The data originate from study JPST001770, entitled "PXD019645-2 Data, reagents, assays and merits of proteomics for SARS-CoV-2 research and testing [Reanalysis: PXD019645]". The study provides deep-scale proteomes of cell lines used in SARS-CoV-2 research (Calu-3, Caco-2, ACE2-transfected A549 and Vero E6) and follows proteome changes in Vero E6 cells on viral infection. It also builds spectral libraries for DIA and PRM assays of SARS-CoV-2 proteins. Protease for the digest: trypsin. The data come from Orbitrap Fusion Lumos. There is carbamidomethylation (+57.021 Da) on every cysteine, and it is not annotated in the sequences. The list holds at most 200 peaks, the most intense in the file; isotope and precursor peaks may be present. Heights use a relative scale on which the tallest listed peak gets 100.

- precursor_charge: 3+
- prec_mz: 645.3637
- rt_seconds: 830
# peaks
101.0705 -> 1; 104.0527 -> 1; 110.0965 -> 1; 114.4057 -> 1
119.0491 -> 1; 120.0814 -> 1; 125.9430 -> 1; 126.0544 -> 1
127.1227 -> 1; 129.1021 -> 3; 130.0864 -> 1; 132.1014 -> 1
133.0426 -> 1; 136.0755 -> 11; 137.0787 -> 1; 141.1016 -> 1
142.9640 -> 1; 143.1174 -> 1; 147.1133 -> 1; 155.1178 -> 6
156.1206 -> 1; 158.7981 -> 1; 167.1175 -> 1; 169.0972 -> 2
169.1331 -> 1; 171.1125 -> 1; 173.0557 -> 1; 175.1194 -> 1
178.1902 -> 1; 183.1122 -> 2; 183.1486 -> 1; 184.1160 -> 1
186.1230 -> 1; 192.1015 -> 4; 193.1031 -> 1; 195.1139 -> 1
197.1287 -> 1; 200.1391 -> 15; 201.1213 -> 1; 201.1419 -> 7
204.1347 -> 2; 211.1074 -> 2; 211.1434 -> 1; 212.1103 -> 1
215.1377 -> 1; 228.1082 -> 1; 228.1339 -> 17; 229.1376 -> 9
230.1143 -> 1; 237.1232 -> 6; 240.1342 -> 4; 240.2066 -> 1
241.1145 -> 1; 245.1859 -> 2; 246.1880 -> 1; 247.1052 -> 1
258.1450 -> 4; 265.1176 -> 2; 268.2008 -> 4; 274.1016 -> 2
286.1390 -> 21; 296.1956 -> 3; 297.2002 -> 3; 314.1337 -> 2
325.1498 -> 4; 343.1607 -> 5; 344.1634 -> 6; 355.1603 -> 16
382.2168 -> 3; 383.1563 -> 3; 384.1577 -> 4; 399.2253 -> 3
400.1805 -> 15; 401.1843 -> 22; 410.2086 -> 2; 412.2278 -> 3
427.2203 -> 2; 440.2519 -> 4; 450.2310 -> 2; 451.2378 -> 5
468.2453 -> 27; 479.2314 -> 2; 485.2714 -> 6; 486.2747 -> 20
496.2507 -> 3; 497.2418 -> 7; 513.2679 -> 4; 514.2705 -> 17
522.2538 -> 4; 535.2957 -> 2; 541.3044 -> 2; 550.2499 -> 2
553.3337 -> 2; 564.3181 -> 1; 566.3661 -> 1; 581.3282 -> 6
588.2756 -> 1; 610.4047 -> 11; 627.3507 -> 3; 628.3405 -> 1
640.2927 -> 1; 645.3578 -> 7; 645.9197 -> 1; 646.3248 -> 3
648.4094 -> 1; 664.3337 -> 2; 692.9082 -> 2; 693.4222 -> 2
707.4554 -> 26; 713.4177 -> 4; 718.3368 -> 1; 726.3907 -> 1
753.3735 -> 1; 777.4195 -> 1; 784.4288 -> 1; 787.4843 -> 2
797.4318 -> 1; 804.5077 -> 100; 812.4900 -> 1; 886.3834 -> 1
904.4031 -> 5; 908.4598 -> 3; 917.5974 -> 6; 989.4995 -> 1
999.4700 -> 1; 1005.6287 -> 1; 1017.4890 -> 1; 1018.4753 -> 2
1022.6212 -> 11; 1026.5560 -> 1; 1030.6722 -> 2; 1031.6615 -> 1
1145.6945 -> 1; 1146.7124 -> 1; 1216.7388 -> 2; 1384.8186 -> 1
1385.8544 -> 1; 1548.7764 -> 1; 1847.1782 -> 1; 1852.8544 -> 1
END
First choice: YTDGLPAADLIPPPLKPR
Estimated confidence: very strong
Share of listed intensity explained: 46% | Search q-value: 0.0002 | Residues whose order the peaks leave open: Y1-T2, D3-L5, P6-A7, P14-P17
Peak annotations: 804.5077 (y7) | 468.2453 (int PAADL) | 707.4554 (y6) | 286.1390 (int DGL) | 355.1603 (int PAAD) | 610.4047 (y5) | 136.0755 (immonium Y) | 645.3578 (p+++) | 237.1232 (a2) | 581.3282 (int PAADLI) | 917.5974 (y8) | 904.4031 (b9) | 240.1342 (int PAA) | 522.2538 (a5) | 274.1016 (int TDG) | 550.2499 (b5) | 265.1176 (b2) | 787.4843 (y7-NH3) | 1216.7388 (y11) | 1030.6722 (y9) | 1145.6945 (y10) | 1017.4890 (b10) | 137.0787 (immonium Y M+1) | 1384.8186 (y13) | 999.4700 (b10-H2O) | 247.1052 (b2-H2O) | 718.3368 (b7) | 175.1194 (y1)